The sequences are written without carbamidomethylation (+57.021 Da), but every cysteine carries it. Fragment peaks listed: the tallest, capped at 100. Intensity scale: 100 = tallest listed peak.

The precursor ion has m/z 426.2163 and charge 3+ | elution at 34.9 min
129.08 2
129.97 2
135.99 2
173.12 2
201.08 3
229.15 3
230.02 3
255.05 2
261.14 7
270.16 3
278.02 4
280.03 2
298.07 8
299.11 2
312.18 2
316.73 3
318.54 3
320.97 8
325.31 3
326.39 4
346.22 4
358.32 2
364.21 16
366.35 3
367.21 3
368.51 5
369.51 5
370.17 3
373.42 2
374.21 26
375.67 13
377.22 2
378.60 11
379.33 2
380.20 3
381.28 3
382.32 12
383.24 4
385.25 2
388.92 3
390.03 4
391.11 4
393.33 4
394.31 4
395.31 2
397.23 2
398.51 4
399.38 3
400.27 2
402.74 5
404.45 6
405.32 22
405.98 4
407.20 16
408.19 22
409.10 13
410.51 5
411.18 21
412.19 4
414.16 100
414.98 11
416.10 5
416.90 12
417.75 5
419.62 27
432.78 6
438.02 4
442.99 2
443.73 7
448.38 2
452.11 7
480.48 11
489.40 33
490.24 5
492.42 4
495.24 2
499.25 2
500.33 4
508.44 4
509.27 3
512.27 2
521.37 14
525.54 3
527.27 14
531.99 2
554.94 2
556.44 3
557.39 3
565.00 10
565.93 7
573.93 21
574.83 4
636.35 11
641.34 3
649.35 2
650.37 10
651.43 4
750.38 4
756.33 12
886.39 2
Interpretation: EM(ox)PM(ox)QTLVPAK, 60%
Measured neutral mass: 1275.627 Da
Identified fragments: 374.21 is b3, 375.67 is b6++, 378.60 is y7++, 414.16 is y4, 414.98 is y4 isotope, 527.27 is y5, 756.33 is y7

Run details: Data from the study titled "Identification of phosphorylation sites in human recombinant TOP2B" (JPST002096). Species of origin: Homo sapiens. The sample: strain: HEK293 (protein source); material: recombinant deubiquitinated TOP2B protein, gel band; method: nano C18 LC-MS/MS, LTQ-Orbitrap Velos Pro, CID top-10. The proteins underwent trypsin digestion. The data were collected using CID fragmentation. Expect fragment mass errors of up to 0.5 m/z.